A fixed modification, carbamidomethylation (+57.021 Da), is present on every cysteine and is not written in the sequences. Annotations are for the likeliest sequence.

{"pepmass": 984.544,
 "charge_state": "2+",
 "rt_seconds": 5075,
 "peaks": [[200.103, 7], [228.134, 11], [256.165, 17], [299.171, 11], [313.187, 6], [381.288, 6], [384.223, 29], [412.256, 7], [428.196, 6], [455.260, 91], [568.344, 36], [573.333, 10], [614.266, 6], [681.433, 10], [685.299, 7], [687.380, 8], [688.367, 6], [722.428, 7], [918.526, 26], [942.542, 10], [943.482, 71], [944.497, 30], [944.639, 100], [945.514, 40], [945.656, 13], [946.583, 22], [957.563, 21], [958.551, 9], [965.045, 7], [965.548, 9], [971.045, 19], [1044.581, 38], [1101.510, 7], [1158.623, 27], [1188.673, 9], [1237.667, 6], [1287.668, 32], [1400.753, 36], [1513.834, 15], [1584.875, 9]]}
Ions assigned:
m/z 573.333: y5
m/z 687.380: y6
m/z 1044.581: y9
m/z 1158.623: y10
m/z 1287.668: y11
m/z 1400.753: y12
m/z 1513.834: y13
m/z 1584.875: y14
m/z 256.165: b2
m/z 384.223: b3
m/z 455.260: b4
m/z 568.344: b5
m/z 681.433: b6
m/z 200.103: QA internal
m/z 228.134: VQ internal
m/z 299.171: VQA internal
m/z 313.187: QAI internal
m/z 412.256: VQAI internal
Rank 1: (carb)-LVQAIIENPFLNGEVIR
Probability: 99%
Mods: carbamylation on the N-terminus
Formula: C89H146N24O26
Matched intensity: 48%
Bond coverage: 9 of 16
Source protein: 3-hydroxyacyl-CoA dehydrogenase type-2 (HSD17B10, Q99714)
Protein positions: 236-252
Organism: Homo sapiens
Order not fixed by the main ion series: L1-V2, P9-L11, G13-R17

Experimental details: Sample origin: Homo sapiens. Sample details: strain: BT-474; material: cultured breast cancer cells; extract: full proteome, hydrophilic strong anion exchange fractionation; fraction: 16. The fragments were produced by HCD.